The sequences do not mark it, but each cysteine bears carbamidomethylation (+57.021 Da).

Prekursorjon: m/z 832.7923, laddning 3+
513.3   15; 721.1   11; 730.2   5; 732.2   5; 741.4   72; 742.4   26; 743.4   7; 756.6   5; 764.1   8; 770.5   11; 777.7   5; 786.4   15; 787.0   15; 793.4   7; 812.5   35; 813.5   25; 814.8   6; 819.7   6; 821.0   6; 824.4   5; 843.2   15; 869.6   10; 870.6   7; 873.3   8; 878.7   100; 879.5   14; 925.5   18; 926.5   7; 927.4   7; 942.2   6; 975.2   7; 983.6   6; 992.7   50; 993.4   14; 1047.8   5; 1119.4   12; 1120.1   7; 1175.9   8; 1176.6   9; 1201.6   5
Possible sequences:
  LMPVKQEVDMSSLILAPMPGVLK 0.90
Calculated mass: 2495.3565 Da | Precursor mass error: -0.6 ppm | Share of listed intensity explained: 65% | Backbone bonds with an ion: 5 of 22 | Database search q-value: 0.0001
Peak assignments:
| m/z | ion |
|---|---|
| 513.3 | y5 |
| 741.4 | y7 |
| 812.5 | y8 |
| 843.2 | b15++ |
| 878.7 | b16++ |
| 992.7 | b18++ |
| 1119.4 | b21++ |
| 1175.9 | b22++ |
| 721.1 | b13-H2O++ |
| 869.6 | b16-H2O++ |
| 983.6 | b18-H2O++ |
| 786.4 | b14++ or y15++ |
| 925.5 | y9 or b8 |
| 742.4 | y7 M+1 |

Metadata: The sample comes from Magallana gigas. Sample details: material: gill mitochondria; extract: phosphoprotein-enriched mitochondrial proteins. Enzyme used for proteolysis: trypsin. Low-resolution MS/MS; allow 0.5 m/z on fragment masses.